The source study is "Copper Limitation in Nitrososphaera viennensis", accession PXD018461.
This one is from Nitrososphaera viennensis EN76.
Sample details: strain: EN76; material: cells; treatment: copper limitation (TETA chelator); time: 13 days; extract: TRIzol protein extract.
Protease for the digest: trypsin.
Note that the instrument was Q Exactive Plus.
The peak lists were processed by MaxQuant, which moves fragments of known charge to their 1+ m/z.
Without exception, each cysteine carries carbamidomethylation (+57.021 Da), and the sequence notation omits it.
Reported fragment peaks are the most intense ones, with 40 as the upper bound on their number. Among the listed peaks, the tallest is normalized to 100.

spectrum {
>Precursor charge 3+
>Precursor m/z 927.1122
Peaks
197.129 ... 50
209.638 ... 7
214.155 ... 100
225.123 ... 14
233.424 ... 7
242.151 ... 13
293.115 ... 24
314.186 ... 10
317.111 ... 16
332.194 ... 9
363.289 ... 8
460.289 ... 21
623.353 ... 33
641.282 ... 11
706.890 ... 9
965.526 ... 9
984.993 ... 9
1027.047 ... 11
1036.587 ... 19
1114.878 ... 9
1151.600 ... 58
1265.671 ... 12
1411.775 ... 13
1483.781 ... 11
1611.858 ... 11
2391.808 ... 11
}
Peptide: QLSNDTQSMYEAFIDATQLYKQGK
P(correct): 0.90
Formula: C121H187N31O42S; Theoretical neutral mass: 2778.3171 Da; Matched intensity: 72%; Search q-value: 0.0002; From protein: Zinc-ribbon domain-containing protein (NVIE_022600, A0A060HTV1); Protein positions: 17-40; Species: Nitrososphaera viennensis; Observed mass: 2778.315 Da; Residues whose order the peaks leave open: Q1-L2, S3-Y10, E11-A12, F13-I14, T17-L19, Q22-K24
Peak assignments: 214.16 = a2+ | 1151.60 = y10+ | 623.35 = y5+ | 293.12 = internal YE | 460.29 = y4+ | 1036.59 = y9+ | 317.11 = internal SND | 225.12 = b2-NH3+ | 1411.78 = y12+ | 242.15 = b2+ | 1611.86 = y14+ | 641.28 = b6-H2O+ | 314.19 = y3-H2O+ | 332.19 = y3+ | 965.53 = y8+